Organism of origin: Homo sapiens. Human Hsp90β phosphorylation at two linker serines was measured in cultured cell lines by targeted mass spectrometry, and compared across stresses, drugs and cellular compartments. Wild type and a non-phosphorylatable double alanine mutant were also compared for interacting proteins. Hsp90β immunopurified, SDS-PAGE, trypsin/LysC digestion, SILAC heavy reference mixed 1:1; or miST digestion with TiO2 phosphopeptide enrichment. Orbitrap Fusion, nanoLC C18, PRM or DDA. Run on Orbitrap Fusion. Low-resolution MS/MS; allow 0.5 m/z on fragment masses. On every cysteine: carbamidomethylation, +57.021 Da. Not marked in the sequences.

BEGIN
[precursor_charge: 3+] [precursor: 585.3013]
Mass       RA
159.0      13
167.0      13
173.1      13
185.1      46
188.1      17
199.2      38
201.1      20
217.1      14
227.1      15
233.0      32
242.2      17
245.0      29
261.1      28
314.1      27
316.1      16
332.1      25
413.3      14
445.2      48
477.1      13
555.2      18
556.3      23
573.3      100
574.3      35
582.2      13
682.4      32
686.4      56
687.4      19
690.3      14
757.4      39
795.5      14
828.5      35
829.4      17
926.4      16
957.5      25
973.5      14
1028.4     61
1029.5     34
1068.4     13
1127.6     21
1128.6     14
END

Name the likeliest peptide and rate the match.
1. MEDDK(+8.01)VAEAAIQIFR(+10.01) - near certain, 99%

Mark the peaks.
- 167.0: y1-H2O+ or y2++
- 185.1: y1+
- 233.0: a2+
- 261.1: b2+
- 314.1: y2-H2O+ or b5++
- 332.1: y2+
- 445.2: y3+
- 555.2: y4-H2O+ or y10-H2O++
- 556.3: y4-NH3+
- 573.3: y4+
- 574.3: y4+ iso1
- 582.2: b11-H2O++
- 686.4: y5+
- 687.4: y5+ iso1
- 690.3: y12++
- 757.4: y6+
- 828.5: y7+
- 829.4: y7+ iso1
- 926.4: b8+
- 957.5: y8+
- 1028.4: y9+
- 1029.5: y9+ iso1
- 1068.4: b10+
- 1127.6: y10+
- 1128.6: y10+ iso1

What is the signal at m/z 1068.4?
The annotation at m/z 1068.4 is b10+, which stands for the first 10 residues (MEDDKVAEAA), charge 1+.

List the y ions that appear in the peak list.
y1, y2, y3, y4, y5, y6, y7, y8, y9, y10 and y12.